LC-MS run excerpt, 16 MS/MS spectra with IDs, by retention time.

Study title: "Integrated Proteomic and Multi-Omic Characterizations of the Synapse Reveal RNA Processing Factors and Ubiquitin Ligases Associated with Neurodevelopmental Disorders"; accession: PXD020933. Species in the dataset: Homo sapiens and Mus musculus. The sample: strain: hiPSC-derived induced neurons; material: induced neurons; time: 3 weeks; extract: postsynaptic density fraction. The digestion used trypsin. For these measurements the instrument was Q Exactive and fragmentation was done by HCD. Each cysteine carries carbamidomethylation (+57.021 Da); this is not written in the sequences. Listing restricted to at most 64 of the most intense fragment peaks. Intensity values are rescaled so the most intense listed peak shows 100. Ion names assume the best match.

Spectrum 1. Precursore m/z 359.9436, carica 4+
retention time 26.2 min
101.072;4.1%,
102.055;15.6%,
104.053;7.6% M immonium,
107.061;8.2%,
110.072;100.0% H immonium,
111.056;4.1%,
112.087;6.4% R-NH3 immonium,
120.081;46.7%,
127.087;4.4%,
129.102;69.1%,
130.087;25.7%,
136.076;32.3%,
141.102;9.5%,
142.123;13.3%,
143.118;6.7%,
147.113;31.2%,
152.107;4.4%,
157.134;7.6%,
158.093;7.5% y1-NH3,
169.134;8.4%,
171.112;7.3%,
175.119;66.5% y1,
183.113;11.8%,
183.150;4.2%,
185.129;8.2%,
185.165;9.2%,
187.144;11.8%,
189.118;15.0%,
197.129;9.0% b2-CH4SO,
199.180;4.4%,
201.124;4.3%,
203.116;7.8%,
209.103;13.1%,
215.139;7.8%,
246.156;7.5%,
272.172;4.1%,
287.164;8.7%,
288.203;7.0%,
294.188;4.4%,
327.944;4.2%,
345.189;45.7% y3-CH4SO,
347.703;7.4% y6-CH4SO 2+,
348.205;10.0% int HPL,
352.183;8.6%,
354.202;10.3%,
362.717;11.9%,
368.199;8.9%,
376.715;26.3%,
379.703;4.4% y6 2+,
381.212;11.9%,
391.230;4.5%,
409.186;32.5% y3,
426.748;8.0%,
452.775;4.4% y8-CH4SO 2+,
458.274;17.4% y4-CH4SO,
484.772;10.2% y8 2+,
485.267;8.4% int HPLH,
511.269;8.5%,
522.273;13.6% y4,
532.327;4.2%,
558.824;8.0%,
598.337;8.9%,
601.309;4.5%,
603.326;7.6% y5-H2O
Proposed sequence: M(+15.99)LAHPLHVISM(+15.99)R (probable, 90%)

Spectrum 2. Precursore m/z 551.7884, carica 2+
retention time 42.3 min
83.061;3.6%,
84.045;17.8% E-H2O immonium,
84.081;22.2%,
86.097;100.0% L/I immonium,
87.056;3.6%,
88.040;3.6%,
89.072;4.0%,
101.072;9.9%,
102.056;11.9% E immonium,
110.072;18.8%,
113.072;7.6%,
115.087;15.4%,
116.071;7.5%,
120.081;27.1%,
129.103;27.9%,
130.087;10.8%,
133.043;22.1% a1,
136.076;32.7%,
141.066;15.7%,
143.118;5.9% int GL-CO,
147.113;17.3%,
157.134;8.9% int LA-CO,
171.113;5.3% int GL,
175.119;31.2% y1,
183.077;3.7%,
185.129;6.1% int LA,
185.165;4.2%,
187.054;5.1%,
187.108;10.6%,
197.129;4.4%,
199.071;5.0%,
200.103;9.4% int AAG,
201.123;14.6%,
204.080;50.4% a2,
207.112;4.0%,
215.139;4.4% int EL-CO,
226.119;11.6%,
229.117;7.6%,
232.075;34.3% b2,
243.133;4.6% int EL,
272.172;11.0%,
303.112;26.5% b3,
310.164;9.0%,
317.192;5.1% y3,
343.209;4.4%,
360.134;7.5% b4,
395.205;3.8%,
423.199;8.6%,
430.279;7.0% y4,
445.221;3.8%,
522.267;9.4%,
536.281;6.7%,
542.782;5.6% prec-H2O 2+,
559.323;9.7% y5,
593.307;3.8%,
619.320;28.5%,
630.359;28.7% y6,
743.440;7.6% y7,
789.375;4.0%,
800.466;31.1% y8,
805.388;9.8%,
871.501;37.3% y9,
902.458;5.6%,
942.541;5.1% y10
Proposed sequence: CAAGLAELAAR (confident, 99%)

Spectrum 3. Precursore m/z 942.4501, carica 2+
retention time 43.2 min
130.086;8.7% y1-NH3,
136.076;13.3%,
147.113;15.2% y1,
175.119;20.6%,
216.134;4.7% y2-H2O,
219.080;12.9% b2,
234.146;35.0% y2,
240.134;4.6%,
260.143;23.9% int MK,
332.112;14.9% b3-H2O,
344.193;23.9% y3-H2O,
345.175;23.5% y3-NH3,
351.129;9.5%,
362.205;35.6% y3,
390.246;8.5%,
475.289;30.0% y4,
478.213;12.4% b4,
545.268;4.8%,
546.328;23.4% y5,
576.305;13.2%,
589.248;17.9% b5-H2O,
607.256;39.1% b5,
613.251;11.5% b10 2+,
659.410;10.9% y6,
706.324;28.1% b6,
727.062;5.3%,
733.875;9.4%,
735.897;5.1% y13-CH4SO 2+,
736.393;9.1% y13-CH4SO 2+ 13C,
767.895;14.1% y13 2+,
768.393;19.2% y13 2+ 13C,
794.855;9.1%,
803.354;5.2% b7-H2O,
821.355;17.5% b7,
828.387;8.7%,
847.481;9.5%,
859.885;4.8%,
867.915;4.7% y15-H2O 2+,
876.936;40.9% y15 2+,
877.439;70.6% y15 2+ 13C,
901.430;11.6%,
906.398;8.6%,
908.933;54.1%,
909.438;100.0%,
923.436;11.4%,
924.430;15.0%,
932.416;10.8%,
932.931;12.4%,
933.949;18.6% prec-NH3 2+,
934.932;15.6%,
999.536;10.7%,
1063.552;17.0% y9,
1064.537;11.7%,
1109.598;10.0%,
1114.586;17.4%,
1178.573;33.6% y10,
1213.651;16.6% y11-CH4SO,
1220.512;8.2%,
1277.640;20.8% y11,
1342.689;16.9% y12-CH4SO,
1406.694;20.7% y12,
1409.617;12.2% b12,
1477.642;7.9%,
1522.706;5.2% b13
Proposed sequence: MSMKEVDEQM(+15.99)LAIQSK (confident, 99%)

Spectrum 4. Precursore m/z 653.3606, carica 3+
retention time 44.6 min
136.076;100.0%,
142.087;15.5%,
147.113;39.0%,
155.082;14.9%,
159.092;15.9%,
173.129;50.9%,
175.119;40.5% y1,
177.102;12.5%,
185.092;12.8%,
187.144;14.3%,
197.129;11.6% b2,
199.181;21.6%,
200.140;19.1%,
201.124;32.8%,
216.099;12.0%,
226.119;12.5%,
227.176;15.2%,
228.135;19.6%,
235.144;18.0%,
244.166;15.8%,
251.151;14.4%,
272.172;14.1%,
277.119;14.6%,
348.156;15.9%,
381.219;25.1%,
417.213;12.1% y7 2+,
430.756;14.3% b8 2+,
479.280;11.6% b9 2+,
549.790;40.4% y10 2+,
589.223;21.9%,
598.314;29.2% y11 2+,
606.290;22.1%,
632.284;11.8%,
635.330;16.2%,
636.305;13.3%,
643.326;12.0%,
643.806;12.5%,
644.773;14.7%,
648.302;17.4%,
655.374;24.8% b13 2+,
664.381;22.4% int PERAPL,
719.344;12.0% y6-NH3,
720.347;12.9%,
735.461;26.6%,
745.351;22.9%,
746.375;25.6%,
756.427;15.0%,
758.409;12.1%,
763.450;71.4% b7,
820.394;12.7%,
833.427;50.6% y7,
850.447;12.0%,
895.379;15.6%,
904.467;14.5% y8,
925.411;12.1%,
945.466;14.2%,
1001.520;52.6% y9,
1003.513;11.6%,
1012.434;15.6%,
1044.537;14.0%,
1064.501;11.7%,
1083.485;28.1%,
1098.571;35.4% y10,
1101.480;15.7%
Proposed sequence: VPERAPLPPPAPSQFQAR (probable, 90%)

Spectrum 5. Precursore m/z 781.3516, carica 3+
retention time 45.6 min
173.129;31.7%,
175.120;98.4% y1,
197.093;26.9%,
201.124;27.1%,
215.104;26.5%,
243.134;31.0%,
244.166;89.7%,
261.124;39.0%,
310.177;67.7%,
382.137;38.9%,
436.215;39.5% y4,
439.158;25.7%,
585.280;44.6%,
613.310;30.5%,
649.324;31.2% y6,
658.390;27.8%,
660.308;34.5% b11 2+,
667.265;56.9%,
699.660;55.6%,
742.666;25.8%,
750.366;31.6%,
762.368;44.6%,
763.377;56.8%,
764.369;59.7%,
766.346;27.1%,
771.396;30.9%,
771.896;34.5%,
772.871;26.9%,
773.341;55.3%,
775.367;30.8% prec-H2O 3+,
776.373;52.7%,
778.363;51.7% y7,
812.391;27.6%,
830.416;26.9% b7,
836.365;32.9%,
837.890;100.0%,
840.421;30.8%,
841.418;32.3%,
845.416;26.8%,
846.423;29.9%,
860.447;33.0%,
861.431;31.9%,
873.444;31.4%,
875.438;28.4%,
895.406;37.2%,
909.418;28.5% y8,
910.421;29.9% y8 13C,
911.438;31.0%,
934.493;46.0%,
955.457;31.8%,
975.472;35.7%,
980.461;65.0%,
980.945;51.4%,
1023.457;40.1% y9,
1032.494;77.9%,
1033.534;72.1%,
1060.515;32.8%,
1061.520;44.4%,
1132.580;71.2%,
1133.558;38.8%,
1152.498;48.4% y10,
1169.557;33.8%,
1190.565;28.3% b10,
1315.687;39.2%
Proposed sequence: KVSQNCICSIENMENVSSSR (probable, 90%)

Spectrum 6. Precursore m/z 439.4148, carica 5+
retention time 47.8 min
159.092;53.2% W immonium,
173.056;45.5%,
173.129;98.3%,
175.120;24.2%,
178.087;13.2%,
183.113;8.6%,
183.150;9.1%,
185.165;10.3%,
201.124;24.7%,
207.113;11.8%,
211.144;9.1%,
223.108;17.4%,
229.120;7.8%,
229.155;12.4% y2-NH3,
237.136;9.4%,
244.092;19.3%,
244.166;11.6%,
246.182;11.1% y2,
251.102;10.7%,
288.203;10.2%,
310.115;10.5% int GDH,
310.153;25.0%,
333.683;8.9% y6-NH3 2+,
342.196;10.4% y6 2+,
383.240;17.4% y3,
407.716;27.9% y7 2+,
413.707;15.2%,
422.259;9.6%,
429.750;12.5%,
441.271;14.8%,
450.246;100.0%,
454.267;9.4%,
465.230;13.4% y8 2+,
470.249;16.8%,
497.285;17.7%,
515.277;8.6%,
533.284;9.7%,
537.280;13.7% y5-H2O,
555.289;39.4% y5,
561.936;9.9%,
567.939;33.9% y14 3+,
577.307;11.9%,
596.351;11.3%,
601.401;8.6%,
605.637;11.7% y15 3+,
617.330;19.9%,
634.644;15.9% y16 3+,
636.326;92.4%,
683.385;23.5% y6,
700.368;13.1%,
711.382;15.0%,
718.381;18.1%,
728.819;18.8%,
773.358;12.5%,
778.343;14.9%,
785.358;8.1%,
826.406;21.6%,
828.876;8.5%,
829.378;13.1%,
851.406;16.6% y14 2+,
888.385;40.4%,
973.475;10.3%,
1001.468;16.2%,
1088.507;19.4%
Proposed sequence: GAYSLSIRDWDDMKGDHVK (confident, 99%)

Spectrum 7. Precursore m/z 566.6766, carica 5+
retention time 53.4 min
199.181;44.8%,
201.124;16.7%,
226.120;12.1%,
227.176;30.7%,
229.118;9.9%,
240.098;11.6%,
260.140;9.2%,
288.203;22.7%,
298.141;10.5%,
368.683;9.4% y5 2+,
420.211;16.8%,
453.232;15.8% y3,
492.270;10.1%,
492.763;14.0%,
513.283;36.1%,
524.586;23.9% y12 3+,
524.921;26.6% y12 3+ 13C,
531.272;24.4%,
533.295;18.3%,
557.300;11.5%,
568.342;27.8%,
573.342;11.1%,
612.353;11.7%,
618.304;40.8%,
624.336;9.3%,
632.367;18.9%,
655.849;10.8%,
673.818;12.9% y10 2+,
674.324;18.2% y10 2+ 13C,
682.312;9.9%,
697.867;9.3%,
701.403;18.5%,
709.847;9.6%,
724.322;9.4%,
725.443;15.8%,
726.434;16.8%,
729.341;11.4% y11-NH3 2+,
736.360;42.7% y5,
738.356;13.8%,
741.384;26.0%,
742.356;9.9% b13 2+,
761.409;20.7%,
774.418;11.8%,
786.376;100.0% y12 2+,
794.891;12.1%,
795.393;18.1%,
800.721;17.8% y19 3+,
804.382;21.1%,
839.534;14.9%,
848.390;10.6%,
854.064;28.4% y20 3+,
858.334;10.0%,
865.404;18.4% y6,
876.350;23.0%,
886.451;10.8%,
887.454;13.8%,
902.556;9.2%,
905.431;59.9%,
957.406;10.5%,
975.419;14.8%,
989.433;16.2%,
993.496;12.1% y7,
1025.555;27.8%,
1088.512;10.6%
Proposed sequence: GLVCEERDVSLPQSEHKEPWFMR (probable, 90%)
Likely co-fragmented peptide: LITWSPVCR, charge 2, m/z 566.30; its peaks: b2 227.176, y4 531.272, y5 618.304, y6 804.382, y7 905.431

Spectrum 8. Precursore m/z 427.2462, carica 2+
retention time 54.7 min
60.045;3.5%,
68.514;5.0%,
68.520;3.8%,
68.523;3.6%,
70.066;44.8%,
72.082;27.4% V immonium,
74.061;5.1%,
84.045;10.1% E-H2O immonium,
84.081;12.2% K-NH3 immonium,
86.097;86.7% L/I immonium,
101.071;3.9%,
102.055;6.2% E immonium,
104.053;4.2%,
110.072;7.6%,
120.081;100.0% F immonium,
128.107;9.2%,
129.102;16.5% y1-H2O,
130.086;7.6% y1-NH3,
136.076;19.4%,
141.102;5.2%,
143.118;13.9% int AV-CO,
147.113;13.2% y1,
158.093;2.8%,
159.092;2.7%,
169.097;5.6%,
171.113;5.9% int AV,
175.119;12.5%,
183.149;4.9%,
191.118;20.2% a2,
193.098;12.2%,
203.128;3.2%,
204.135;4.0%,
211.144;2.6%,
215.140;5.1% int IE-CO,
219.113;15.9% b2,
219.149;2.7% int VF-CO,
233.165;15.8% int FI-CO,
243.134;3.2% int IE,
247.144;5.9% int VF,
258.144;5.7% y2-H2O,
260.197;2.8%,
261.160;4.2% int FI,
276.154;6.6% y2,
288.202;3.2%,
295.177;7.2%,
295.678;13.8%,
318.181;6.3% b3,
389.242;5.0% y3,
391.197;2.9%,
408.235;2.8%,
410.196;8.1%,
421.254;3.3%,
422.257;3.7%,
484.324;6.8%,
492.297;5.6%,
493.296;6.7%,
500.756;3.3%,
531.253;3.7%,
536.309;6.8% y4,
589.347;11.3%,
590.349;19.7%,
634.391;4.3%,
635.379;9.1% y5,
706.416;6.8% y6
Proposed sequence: FAVFIEK (confident, 99%)

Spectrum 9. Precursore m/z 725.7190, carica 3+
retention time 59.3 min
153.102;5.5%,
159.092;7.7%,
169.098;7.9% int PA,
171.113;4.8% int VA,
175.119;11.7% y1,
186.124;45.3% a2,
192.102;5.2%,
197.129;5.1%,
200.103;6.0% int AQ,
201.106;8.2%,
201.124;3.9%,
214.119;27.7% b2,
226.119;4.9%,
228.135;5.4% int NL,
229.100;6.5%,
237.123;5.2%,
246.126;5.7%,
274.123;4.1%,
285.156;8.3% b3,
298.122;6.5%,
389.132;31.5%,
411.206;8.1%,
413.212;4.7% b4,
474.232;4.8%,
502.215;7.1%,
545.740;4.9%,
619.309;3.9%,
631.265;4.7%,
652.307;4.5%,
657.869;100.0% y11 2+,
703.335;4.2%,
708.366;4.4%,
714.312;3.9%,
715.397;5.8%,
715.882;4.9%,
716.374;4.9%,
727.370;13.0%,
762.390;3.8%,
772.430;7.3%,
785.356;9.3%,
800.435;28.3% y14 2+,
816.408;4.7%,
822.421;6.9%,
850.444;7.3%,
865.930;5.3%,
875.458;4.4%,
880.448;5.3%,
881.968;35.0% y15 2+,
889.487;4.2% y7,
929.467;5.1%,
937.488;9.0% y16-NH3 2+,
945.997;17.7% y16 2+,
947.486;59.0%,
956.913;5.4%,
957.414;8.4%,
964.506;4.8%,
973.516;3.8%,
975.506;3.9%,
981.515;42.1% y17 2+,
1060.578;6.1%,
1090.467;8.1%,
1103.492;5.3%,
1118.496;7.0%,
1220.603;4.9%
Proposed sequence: NVAQYGLDPATRYPNLNLR (probable, 90%)

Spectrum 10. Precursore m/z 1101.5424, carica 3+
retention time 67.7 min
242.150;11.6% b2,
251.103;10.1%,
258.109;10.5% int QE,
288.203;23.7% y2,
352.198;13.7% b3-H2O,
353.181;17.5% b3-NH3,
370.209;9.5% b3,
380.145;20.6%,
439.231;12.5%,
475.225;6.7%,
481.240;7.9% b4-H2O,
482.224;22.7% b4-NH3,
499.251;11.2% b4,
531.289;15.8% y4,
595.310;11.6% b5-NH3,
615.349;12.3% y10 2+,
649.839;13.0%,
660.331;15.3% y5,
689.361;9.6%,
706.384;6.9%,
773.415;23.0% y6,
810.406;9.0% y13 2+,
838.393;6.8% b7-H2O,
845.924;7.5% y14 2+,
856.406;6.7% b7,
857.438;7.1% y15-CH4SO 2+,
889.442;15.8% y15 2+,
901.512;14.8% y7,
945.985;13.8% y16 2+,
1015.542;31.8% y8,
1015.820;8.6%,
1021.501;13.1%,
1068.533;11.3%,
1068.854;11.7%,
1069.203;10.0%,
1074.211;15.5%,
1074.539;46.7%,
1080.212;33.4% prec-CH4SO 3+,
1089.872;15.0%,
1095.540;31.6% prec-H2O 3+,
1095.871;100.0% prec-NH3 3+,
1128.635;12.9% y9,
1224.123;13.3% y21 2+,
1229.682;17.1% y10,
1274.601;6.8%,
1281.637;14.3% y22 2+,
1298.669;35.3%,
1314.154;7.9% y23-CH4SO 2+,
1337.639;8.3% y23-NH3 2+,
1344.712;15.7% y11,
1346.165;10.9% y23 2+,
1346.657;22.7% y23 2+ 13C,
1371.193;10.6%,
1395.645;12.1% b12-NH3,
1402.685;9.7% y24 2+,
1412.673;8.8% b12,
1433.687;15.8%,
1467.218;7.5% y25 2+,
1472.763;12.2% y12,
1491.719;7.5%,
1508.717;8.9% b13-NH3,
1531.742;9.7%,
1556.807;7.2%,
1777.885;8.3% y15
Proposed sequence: QLQELEDKQNADISAM(+15.99)QDTINKLENELR (confident, 99%)

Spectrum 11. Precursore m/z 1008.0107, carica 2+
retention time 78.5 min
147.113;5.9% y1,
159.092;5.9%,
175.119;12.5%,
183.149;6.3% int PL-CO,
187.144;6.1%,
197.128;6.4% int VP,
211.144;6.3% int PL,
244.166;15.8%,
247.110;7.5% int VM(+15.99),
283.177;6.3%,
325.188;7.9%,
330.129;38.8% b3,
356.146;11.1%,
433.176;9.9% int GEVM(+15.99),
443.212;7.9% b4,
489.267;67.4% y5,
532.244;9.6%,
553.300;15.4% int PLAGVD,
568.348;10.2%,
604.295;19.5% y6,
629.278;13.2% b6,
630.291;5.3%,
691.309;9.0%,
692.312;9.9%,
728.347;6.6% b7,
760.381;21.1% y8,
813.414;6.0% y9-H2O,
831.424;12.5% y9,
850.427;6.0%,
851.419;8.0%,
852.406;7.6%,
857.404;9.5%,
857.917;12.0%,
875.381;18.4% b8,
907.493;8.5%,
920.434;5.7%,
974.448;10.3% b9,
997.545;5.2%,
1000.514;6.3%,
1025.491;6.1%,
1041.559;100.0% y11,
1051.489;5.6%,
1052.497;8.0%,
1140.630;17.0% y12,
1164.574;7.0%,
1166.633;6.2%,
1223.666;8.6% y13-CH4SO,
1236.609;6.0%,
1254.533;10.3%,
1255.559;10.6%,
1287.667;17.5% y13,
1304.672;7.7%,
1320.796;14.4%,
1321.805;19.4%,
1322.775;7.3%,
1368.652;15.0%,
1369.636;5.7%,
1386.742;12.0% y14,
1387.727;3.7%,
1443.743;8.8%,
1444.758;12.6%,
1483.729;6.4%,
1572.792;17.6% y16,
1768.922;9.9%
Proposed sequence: DDVIGEVM(+15.99)VPLAGVDPSTGK (confident, 99%)

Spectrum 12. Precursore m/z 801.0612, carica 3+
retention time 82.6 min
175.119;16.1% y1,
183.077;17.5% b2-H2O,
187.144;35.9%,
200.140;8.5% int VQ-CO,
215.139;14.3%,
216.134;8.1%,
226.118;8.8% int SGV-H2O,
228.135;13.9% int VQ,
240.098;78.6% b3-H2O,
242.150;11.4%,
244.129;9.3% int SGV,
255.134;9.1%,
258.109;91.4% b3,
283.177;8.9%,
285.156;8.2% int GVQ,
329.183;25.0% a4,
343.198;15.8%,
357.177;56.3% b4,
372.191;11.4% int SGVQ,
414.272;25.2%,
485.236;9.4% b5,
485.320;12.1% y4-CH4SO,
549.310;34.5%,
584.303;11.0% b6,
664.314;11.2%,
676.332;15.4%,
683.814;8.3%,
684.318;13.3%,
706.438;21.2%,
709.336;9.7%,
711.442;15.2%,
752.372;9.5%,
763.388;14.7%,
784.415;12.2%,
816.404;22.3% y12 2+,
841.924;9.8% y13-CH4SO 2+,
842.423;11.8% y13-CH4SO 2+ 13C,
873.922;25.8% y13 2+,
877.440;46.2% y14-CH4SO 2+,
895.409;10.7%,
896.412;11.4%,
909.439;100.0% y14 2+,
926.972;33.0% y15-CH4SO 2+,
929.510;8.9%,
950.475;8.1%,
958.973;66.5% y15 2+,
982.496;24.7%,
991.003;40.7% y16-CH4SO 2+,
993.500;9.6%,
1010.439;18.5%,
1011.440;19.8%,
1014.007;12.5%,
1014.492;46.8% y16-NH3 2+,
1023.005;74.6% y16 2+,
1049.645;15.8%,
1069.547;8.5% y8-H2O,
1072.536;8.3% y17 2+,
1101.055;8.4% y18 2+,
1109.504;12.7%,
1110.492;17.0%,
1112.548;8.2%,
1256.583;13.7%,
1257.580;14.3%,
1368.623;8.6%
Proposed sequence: (+42.01)-ASGVQVADEVCRIFYDM(+15.99)KVR (probable, 90%)
Likely co-fragmented peptide: TIQFVDWCPTGFK, charge 2, m/z 799.89; its peaks: b2 215.139, b3 343.198, y6 709.336, y7 895.409, y8 1010.439, y9 1109.504, y10 1256.583

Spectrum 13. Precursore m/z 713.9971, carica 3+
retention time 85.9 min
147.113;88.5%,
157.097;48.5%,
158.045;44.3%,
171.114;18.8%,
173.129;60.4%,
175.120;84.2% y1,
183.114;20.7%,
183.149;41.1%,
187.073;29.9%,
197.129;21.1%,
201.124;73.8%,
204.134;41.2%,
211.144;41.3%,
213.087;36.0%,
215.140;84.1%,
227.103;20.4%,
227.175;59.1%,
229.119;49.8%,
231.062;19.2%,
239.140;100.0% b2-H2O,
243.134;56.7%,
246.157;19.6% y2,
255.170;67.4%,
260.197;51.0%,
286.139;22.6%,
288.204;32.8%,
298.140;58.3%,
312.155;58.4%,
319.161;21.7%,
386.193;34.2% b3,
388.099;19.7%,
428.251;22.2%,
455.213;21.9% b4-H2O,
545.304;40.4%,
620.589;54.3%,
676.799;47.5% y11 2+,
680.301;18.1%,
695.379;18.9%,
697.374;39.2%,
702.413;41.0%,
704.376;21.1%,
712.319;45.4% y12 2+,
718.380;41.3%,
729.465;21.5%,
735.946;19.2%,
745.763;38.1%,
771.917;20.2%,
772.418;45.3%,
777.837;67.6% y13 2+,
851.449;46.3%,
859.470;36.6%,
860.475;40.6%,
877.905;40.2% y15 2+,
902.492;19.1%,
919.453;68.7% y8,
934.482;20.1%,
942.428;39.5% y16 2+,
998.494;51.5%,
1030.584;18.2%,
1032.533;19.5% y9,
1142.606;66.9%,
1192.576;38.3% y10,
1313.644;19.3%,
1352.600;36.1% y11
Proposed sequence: (+42.01)-TLESIMACCLSEEAKEAR (confident, 99%)

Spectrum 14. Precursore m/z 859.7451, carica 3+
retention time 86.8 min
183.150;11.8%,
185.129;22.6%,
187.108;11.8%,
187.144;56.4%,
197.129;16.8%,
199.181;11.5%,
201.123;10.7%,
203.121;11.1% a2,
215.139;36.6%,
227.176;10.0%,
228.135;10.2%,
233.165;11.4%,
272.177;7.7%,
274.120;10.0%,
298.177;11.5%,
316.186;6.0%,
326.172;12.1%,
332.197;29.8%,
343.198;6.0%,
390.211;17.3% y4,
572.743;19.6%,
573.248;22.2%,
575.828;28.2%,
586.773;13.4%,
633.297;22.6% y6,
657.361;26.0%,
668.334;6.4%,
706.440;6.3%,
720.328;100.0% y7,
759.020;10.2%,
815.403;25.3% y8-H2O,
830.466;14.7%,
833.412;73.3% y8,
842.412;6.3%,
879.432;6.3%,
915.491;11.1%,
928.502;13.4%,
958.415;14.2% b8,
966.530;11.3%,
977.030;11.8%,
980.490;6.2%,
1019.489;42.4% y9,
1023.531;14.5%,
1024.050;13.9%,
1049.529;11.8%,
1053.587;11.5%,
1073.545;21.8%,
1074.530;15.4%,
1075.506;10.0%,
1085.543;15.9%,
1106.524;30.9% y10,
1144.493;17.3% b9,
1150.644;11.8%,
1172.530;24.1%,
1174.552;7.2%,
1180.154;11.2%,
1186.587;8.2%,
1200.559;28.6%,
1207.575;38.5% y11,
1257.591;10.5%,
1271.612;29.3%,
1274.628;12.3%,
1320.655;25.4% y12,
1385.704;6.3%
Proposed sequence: VMEQNQNNWLLTSWISNEGASR (probable, 90%)

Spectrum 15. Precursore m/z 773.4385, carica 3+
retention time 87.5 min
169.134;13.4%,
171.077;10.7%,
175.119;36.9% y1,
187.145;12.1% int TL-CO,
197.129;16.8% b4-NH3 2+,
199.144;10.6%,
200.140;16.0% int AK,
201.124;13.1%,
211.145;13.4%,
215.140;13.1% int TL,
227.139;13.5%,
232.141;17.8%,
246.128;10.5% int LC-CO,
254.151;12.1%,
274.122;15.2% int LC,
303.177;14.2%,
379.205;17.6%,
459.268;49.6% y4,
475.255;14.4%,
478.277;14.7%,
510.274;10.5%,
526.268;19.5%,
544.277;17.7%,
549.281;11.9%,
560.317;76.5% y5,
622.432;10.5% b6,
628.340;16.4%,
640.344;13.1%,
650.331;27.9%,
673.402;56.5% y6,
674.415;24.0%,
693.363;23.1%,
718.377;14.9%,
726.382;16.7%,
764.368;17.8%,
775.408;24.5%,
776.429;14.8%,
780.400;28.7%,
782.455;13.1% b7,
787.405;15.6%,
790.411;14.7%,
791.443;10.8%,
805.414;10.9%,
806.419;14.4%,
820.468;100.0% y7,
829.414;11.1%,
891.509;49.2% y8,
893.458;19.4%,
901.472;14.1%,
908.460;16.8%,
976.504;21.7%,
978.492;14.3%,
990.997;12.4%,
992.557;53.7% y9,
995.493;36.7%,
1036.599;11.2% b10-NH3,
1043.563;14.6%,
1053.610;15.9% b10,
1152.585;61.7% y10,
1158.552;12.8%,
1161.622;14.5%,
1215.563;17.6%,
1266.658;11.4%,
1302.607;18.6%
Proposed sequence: LAKPVLCLGTLCTAFLTGLNR (probable, 90%)

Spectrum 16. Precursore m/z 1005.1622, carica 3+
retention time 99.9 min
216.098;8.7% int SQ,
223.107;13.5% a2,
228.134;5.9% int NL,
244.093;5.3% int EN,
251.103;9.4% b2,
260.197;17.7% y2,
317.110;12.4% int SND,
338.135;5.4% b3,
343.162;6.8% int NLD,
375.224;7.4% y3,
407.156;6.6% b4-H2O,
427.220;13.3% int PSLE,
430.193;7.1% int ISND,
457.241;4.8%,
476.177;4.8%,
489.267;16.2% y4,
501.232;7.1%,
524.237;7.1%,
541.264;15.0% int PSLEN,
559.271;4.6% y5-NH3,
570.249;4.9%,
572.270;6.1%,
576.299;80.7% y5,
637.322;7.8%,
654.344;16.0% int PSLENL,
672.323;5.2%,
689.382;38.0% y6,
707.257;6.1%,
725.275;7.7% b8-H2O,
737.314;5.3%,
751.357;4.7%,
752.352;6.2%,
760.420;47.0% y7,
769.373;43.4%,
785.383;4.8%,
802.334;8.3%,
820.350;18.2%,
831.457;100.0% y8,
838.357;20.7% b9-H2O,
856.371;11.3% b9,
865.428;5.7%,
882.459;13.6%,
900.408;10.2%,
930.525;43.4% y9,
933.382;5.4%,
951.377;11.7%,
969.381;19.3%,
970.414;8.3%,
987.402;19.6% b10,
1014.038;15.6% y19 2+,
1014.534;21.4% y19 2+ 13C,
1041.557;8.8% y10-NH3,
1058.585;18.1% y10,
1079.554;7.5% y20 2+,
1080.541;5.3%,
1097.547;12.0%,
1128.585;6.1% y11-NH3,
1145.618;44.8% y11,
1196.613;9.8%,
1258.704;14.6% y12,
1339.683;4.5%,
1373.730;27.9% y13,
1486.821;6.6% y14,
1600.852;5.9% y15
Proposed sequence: SYSSSSGSLMPSLENLDLSQVAAISNDLK (confident, 99%)